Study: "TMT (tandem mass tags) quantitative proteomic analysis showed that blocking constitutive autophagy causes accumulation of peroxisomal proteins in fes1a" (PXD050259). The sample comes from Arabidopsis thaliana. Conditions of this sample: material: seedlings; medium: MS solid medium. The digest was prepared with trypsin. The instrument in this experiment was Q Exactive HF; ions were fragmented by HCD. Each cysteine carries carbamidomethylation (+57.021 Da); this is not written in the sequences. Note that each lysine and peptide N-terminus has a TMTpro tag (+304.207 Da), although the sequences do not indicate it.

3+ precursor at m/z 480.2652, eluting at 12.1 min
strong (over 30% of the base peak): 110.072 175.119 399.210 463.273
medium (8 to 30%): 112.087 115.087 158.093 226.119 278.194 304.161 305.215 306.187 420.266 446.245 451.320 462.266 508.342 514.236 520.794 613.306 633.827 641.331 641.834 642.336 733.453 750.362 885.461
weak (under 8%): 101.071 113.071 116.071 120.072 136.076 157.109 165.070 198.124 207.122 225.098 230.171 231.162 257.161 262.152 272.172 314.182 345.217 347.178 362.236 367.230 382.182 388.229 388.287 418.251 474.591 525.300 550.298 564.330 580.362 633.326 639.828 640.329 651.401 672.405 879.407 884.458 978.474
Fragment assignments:
y1 +R 175.12
y2 +S 262.15
y3 +H 399.21
y4 +D 514.24
y5 +V 613.31
y6 +H 750.36
y7 +E 879.41
y8 +V 978.47
b1++ +R 231.16
b3++ +VE 345.22
b6++ +HVD 520.79
y1-H2O 157.11
y1-NH3 158.09
y3-NH3 382.18
b3-NH3 672.41
parent-NH3+++ 474.59
internal HS 225.10
H immonium 110.07
R-NH3 immonium 112.09
cleaved tag 305.22
Sequence: RVEHVDHSR (prob. 99%)
Calculated monoisotopic mass: 1437.7761 Da | Mass error: -1.7 ppm | Precursor neutral mass: 1437.774 Da